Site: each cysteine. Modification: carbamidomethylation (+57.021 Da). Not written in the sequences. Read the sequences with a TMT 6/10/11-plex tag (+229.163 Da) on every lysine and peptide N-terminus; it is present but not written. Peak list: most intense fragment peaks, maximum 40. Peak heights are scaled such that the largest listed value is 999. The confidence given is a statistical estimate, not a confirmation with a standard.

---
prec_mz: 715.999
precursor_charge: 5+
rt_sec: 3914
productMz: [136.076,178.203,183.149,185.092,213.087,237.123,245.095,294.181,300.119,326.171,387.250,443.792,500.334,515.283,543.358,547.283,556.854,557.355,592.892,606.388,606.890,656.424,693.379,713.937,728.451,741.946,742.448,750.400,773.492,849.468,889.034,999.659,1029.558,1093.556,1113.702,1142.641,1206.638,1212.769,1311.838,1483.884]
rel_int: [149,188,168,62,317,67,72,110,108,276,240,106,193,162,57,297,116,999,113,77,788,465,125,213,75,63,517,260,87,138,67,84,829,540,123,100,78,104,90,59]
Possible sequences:
#1 KADIINVVN[Deamidated]GPITYSPDILPM[Oxidation]VGPHQGVR | very likely
#2 KADIINVVN[Deamidated]GPITYSPDILP[Oxidation]MVGPHQGVR | long shot
The site of the modification is ambiguous.
Monoisotopic mass: 3574.9587 Da
Share of listed intensity explained: 88%
Bond coverage: 13 of 28
Protein's organism: Mus musculus
Fragment annotation, assuming the first:
imm. Y	136.076
int. SP	185.092
int. PD	213.087
int. PM[Oxidation]	245.095
int. SPD	300.119
int. PDI	326.171
b(3)^2	387.250
b(4)^2	443.792
b(5)^2	500.334
y(10)-64^2	515.283
y(10)^2	547.283
b(6)^2	557.355
b(7)^2	606.890
b(8)^2	656.424
y(6)	693.379
b(9)^2	713.937
b(10)^2	742.448
y(7)	750.400
b(3)	773.492
y(8)	849.468
b(13)-18^2	889.034
b(5)	999.659
y(10)-64	1029.558
y(10)	1093.556
b(6)	1113.702
y(11)-64	1142.641
y(11)	1206.638
b(7)	1212.769
b(8)	1311.838
b(10)	1483.884

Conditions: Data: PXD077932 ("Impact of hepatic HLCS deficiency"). Sampled organism(s): Mus musculus. The sample: run type: fraction series; material: liver; genotype: Hlcs floxed; time: 24 h fasted; tmt mix: eGFP-injected control and iCre-injected Hlcs liver knockout; fraction: 9. Protein digestion was performed with trypsin. Instrument = Orbitrap Fusion Lumos; fragmentation = HCD.